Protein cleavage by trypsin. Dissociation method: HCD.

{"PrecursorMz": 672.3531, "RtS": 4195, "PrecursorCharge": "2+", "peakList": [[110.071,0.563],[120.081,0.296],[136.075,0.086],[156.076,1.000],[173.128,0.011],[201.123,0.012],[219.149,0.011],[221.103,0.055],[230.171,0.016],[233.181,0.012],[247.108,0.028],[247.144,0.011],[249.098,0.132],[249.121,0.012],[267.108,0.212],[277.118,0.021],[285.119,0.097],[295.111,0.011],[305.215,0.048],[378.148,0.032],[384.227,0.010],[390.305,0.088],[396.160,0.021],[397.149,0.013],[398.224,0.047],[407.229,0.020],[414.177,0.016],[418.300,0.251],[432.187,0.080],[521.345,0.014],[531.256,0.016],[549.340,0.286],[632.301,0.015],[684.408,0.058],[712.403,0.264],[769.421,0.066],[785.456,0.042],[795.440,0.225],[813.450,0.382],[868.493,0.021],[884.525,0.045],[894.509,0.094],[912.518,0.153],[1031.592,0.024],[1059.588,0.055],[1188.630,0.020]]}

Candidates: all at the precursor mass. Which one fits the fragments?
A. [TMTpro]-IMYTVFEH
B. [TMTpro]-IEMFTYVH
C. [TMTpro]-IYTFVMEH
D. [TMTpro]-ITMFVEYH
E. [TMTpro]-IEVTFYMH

Option A: [TMTpro]-IMYTVFEH.

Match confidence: 99%
Assigned peaks: 156.076 (y1) | 110.071 (H immonium) | 813.450 (b4) | 120.081 (F immonium) | 549.340 (b2) | 712.403 (b3) | 418.300 (b1) | 795.440 (b4-H2O) | 267.108 (y2-H2O) | 912.518 (b5) | 285.119 (y2) | 894.509 (b5-H2O) | 390.305 (a1) | 136.075 (Y immonium) | 432.187 (y3) | 684.408 (a3) | 1059.588 (b6) | 305.215 (tag ion) | 884.525 (a5) | 785.456 (a4) | 378.148 (int(MYT-H2O)) | 1031.592 (a6) | 277.118 (int(FE)) | 396.160 (int(MYT)) | 1188.630 (b7) | 414.177 (y3-H2O) | 531.256 (y4) | 632.301 (y5) | 521.345 (a2) | 249.121 (int(FE-CO)) | 201.123 (int(TV)) | 219.149 (int(VF-CO)) | 247.144 (int(VF)) | 295.111 (int(MY)) | 173.128 (int(TV-CO))